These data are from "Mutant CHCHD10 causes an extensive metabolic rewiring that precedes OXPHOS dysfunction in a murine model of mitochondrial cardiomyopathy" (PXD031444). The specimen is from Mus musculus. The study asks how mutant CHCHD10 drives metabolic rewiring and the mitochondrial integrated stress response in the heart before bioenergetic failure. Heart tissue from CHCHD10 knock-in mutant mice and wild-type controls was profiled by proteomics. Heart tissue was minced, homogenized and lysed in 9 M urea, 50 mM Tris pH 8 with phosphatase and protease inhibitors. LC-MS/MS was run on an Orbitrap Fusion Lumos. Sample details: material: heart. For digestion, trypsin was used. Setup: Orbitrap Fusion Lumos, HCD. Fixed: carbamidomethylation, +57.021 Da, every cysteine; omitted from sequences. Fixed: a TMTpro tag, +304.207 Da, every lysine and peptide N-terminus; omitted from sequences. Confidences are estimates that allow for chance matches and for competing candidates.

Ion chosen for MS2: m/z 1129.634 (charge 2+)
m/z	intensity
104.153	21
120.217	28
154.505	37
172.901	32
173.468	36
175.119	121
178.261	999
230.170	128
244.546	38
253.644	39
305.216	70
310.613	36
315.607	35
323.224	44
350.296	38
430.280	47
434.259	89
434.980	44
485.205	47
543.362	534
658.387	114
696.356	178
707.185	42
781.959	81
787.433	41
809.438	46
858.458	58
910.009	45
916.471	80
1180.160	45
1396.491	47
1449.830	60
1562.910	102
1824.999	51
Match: EFDLTKEEDLAALR
ID confidence: secure, 99%
PTMs: only the fixed ones
Chemical formula: C88[13C]14H166N20[15N]4O32
Bonds covered: 9 of 13
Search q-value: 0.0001
Neutral mass: 2257.253 Da
Fragment assignments:
m/z 175.119: y1
m/z 305.216: intact tag
m/z 430.280: y4
m/z 434.259: b1
m/z 543.362: y5
m/z 658.387: y6
m/z 696.356: b3
m/z 781.959: y11 2+
m/z 787.433: y7
m/z 809.438: b4
m/z 858.458: b9 2+
m/z 916.471: y8
m/z 1449.830: y10
m/z 1562.910: y11
m/z 1824.999: y13